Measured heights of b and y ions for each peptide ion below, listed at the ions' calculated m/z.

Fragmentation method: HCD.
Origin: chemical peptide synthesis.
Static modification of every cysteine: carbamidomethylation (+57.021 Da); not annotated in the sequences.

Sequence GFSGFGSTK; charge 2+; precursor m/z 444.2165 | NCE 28
147.1128:6 <y1>
205.0972:20 <b2>
248.1605:6 <y2>
270.1448:2 <y5²⁺>
292.1292:4 <b3>
335.1925:5 <y3>
342.1716:2 <y7²⁺>
349.1506:2 <b4>
392.2140:12 <y4>
415.7058:1 <y8²⁺>
539.2824:11 <y5>
596.3038:26 <y6>
683.3359:100 <y7>

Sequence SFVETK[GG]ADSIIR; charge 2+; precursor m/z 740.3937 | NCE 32
175.1190:20 <y1>
235.1077:100 <b2>
288.2030:11 <y2>
334.1761:28 <b3>
401.2871:5 <y3>
458.7642:7 <y7²⁺>
463.2187:8 <b4>
488.3191:40 <y4>
509.2880:25 <y8²⁺>
564.2664:3 <b5>
573.8093:6 <y9²⁺>
603.3461:33 <y5>
623.3435:15 <y10²⁺>
674.3832:85 <y6>
696.8777:2 <y11²⁺>
806.4043:2 <b6>
877.4414:2 <b7>
916.5211:52 <y7>
992.4683:1 <b8>
1017.5687:86 <y8>
1079.5004:1 <b9>
1146.6113:95 <y9>
1192.5845:1 <b10>
1245.6797:33 <y10>

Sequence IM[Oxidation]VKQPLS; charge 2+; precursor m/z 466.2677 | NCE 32
106.0499:22 <y1>
219.1339:11 <y2>
261.1267:95 <b2>
308.6780:13 <b5²⁺>
316.1867:51 <y3>
357.2044:100 <b6²⁺>
360.1952:35 <b3>
409.7257:3 <y7²⁺>
413.7464:11 <b7²⁺>
444.2453:16 <y4>
488.2901:29 <b4>
572.3402:23 <y5>
616.3487:93 <b5>
671.4086:36 <y6>
713.4014:15 <b6>
818.4440:26 <y7>
826.4855:4 <b7>

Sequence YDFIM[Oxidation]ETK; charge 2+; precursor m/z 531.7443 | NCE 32
147.1128:19 <y1>
248.1605:23 <y2>
279.0975:83 <b2>
377.2031:19 <y3>
392.6991:11 <y6²⁺>
426.1660:14 <b3>
524.2385:73 <y4>
637.3225:52 <y5>
784.3909:100 <y6>
899.4179:76 <y7>

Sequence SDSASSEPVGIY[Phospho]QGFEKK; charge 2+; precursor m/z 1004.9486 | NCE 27
147.1128:3 <y1>
203.0663:1 <b2>
275.2078:8 <y2>
290.0983:6 <b3>
361.1354:5 <b4>
404.2504:3 <y3>
448.1674:10 <b5>
535.1995:3 <b6>
551.3188:1 <y4>
608.3402:8 <y5>
664.2421:21 <b7>
673.3312:29 <y11²⁺>
736.3988:7 <y6>
737.8525:4 <y12²⁺>
761.2948:3 <b8>
781.3685:10 <y13²⁺>
824.8846:24 <y14²⁺>
860.3632:17 <b9>
903.9191:28 <y16²⁺>
917.3847:5 <b10>
961.4326:4 <y17²⁺>
979.4285:32 <y7>
1030.4688:7 <b11>
1092.5126:5 <y8>
1149.5341:50 <y9>
1248.6024:6 <y10>
1345.6552:100 <y11>
1474.6978:4 <y12>
1561.7299:5 <y13>
1648.7618:3 <y14>

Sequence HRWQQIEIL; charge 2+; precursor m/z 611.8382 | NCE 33
132.1019:7 <y1>
245.1860:10 <y2>
294.1673:7 <b2>
304.6562:5 <b4²⁺>
368.6855:82 <b5²⁺>
425.2275:46 <b6²⁺>
480.2466:2 <b3>
489.7488:100 <b7²⁺>
546.2909:7 <b8²⁺>
608.3052:12 <b4>
736.3638:29 <b5>
849.4478:19 <b6>
978.4904:60 <b7>
1085.6102:3 <y8>
1091.5745:5 <b8>

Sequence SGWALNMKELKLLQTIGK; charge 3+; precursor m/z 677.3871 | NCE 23
147.1128:5 <y1>
204.1343:8 <y2>
317.2183:4 <y3>
331.1401:28 <b3>
402.1772:21 <b4>
418.2660:7 <y4>
515.2612:17 <b5>
546.3246:21 <y5>
629.8343:27 <b11²⁺>
659.4086:25 <y6>
686.3763:13 <b12²⁺>
742.9183:15 <b13²⁺>
758.4500:49 <y13²⁺>
772.4927:34 <y7>
806.9476:8 <b14²⁺>
814.9920:65 <y14²⁺>
850.5106:100 <y15²⁺>
857.4714:11 <b15²⁺>
914.0135:9 <b16²⁺>
942.5242:5 <b17²⁺>
943.5502:8 <y16²⁺>

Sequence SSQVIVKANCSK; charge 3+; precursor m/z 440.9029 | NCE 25
147.1128:5 <y1>
175.0713:35 <b2>
234.1448:2 <y2>
290.1314:1 <y5²⁺>
303.1299:10 <b3>
354.1789:23 <y6²⁺>
394.1755:2 <y3>
402.1983:9 <b4>
403.7131:32 <y7²⁺>
460.2551:64 <y8²⁺>
508.2184:8 <y4>
509.7893:100 <y9²⁺>
515.2824:4 <b5>
573.8186:80 <y10²⁺>
579.2555:30 <y5>
617.3347:67 <y11²⁺>
707.3505:30 <y6>
806.4189:27 <y7>
919.5030:16 <y8>
1018.5714:1 <y9>

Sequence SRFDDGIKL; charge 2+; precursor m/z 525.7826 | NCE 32
132.1019:5 <y1>
244.1404:3 <b2>
260.1969:38 <y2>
430.3024:5 <y4>
506.2358:14 <b4>
545.3293:2 <y5>
621.2627:35 <b5>
678.2842:57 <b6>
791.3682:100 <b7>
807.4247:2 <y7>
919.4632:6 <b8>

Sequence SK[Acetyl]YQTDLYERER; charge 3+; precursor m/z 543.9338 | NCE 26
258.1448:14 <b2>
421.2082:2 <b3>
433.2299:5 <y6²⁺>
490.7434:1 <y7²⁺>
541.2673:6 <y8²⁺>
605.2966:17 <y9²⁺>
686.8282:100 <y10²⁺>
771.8810:2 <y11²⁺>

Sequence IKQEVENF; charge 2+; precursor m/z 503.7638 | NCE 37
166.0863:100 <y1>
242.1863:22 <b2>
280.1292:18 <y2>
370.2449:27 <b3>
499.2875:21 <b4>
598.3559:17 <b5>
727.3985:11 <b6>
841.4414:6 <b7>
893.4363:9 <y7>

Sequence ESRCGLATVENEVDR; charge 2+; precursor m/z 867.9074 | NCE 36
175.1190:100 <y1>
290.1459:10 <y2>
373.1830:19 <b3>
389.2143:25 <y3>
518.2569:6 <y4>
533.2137:6 <b4>
552.2611:5 <b10²⁺>
590.2351:2 <b5>
609.2826:2 <b11²⁺>
632.2998:31 <y5>
673.8039:2 <b12²⁺>
703.3192:8 <b6>
759.8701:8 <y13²⁺>
761.3424:18 <y6>
774.3563:10 <b7>
803.3861:74 <y14²⁺>
860.4108:22 <y7>
875.4040:14 <b8>
961.4585:32 <y8>
974.4724:13 <b9>
1032.4956:42 <y9>
1103.5150:22 <b10>
1145.5797:10 <y10>
1202.6012:27 <y11>
1217.5579:9 <b11>
1346.6005:14 <b12>
1362.6318:18 <y12>
1560.6959:18 <b14>

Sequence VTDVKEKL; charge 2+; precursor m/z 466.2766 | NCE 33
132.1019:24 <y1>
201.1234:45 <b2>
259.1708:1 <y4²⁺>
260.1969:25 <y2>
308.7050:18 <y5²⁺>
316.1503:35 <b3>
336.6818:10 <b6²⁺>
366.2185:14 <y6²⁺>
389.2395:22 <y3>
400.7292:5 <b7²⁺>
415.2187:5 <b4>
416.7424:68 <y7²⁺>
517.3344:52 <y4>
616.4028:49 <y5>
672.3563:7 <b6>
731.4298:85 <y6>
800.4512:4 <b7>
832.4775:100 <y7>

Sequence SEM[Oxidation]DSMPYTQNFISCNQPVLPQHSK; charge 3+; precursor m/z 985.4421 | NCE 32
147.1128:3 <y1>
217.0819:9 <b2>
234.1448:4 <y2>
364.1173:9 <b3>
371.2037:20 <y3>
453.2638:3 <y8²⁺>
479.1442:11 <b4>
499.2623:3 <y4>
566.1763:14 <b5>
596.3151:100 <y5>
697.2167:5 <b6>
709.3992:27 <y6>
808.4676:3 <y7>
905.5203:52 <y8>
948.9729:4 <y16²⁺>
999.4967:5 <y17²⁺>
1081.0284:3 <y18²⁺>
1129.5548:33 <y19²⁺>
1147.6218:5 <y10>
1307.6525:7 <y11>
1394.6846:23 <y12>
1507.7686:9 <y13>
1654.8370:5 <y14>
1768.8799:6 <y15>